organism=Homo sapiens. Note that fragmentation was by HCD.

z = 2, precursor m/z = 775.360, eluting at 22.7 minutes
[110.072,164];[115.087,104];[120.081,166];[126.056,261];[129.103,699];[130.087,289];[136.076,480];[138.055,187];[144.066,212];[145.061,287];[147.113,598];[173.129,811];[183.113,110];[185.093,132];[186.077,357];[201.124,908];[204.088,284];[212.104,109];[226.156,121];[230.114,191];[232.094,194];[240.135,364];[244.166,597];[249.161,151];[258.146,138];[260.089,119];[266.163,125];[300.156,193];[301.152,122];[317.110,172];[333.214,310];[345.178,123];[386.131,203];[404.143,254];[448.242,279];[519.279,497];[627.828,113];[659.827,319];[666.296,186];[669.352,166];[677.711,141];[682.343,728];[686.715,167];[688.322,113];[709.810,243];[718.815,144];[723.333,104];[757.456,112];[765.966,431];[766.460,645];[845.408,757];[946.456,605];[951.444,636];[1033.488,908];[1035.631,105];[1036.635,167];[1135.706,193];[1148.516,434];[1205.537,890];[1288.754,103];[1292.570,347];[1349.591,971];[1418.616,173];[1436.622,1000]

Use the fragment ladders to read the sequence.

Precursor: m/z 775.360; charge: 2+; neutral mass: 1548.705 Da.

Starting from water plus a proton (19.018), the y series reads from the C-terminus:
y1 147.113: +128.095 = K
y3 333.214: +186.101 = maybe S + V; order not shown
y4 448.242: +115.028 = D
y5 519.279: +71.037 = A
y6 682.343: +163.064 = Y
y7 845.408: +163.065 = Y
y8 946.456: +101.048 = T
y9 1033.488: +87.032 = S
y? 1349.591: +316.103 = a gap, not read here
y? 1436.622: +87.031 = S
Beyond the last y ion, up to the whole peptide (MH+): 113.09 = L/I

Partial sequence: LS{316.103}STYYAD{186.101}K. Each L may be isoleucine.

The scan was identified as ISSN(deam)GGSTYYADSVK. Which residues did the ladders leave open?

316.103 Da is SN(deam)GG, whose residues add up to 316.102.
186.101 Da is SV, whose residues add up to 186.100.
The whole peptide comes to 1548.694 Da, against 1548.705 measured.

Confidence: firm, 98%
Ion assignments: y1 at 147.113 | y3 at 333.214 | y4 at 448.242 | y5 at 519.279 | y6 at 682.343 | y7 at 845.408 | y8 at 946.456 | y9 at 1033.488 | y13 at 1349.591 | y14 at 1436.622 | y14(2+) at 718.815 | b2 at 201.124 | y1-H2O at 129.103 | y1-NH3 at 130.087 | y13-H2O(2+) at 666.296 | y14-H2O at 1418.616 | y14-H2O(2+) at 709.810 | b2-H2O at 183.113 | a2 at 173.129 | internal GS at 145.061 | internal SN(deam)G at 260.089 | internal SN(deam)GG at 317.110 | Y immonium at 136.076